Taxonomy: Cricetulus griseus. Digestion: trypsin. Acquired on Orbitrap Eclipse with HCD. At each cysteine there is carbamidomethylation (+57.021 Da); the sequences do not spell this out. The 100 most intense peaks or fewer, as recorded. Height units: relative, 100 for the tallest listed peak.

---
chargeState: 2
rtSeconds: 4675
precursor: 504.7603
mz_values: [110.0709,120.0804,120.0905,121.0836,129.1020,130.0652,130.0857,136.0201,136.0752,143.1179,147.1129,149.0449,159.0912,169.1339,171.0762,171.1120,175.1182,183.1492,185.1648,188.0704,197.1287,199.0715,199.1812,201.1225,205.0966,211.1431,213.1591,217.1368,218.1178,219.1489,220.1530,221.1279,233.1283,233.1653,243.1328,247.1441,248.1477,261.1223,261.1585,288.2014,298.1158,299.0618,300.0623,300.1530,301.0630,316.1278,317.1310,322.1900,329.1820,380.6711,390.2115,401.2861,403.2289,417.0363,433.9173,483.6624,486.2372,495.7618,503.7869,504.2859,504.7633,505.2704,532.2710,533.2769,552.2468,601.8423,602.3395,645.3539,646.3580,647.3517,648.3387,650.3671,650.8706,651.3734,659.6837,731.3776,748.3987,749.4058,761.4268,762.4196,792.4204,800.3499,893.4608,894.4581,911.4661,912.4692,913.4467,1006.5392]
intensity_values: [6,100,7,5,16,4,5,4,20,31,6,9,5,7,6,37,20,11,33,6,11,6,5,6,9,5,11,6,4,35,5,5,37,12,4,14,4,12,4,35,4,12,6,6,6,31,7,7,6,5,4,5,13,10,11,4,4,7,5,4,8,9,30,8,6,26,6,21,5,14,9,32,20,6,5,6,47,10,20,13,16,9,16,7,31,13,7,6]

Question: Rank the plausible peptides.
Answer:
1. PYTMDLLR [99%]

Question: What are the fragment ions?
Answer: 136.0752 immonium Y, 175.1182 y1, 233.1283 a2, 261.1223 b2, 288.2014 y2, 401.2861 y3, 504.7633 parent++, 647.3517 y5, 731.3776 y6-NH3, 748.3987 y6, 749.4058 y6 M+1, 911.4661 y7, 912.4692 y7 M+1

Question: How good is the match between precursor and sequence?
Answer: We calculate m/z 504.7628, so the error is -4.9 ppm.

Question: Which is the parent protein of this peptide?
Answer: Glutamine--tRNA ligase (H671_4g13282, A0A061I7C5), residues 266 to 273; number of other genes with the same peptide: 1.